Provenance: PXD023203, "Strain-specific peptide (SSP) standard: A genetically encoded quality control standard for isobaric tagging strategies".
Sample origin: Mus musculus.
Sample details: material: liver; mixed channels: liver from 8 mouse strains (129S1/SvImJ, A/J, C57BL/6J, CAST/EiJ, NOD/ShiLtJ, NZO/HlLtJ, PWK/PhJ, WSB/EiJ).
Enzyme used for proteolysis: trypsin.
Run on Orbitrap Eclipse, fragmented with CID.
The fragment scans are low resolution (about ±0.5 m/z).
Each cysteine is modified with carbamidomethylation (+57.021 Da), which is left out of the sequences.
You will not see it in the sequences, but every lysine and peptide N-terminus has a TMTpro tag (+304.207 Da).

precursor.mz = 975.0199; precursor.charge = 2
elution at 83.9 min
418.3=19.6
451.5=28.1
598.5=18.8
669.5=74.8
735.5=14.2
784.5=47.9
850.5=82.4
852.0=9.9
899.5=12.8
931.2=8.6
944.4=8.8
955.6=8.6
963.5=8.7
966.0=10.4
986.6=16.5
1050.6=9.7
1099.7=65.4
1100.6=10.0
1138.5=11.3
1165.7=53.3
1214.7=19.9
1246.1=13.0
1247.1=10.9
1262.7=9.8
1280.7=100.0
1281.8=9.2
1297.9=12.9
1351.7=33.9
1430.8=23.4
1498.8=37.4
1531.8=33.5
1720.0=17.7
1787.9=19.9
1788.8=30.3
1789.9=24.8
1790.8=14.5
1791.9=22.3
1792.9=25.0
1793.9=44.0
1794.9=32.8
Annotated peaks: 418.3 (b_1), 451.5 (y_1), 598.5 (y_2), 669.5 (y_3), 735.5 (b_4), 784.5 (y_4), 850.5 (b_5), 899.5 (y_5), 963.5 (b_6), 966.0 (p-18^2), 986.6 (y_6), 1050.6 (b_7), 1099.7 (y_7), 1100.6 (y_7 isotope), 1165.7 (b_8), 1214.7 (y_8), 1262.7 (b_9-18), 1280.7 (b_9), 1281.8 (b_9 isotope), 1351.7 (b_10), 1430.8 (y_10), 1498.8 (b_11), 1531.8 (y_11)
Potential peptides:
  LTSEDLSDDAFK [0.99]
Chemical formula: C73[13C]14H139N15[15N]4O30 | Precursor error: -1.7 ppm | Explained intensity: 70% | Backbone bonds with an ion: 10 of 11 | Protein: Dimethylglycine dehydrogenase, mitochondrial (Dmgdh, Q9DBT9) | Observed mass: 1948.025 Da | Stretches of unproven order: S3-E4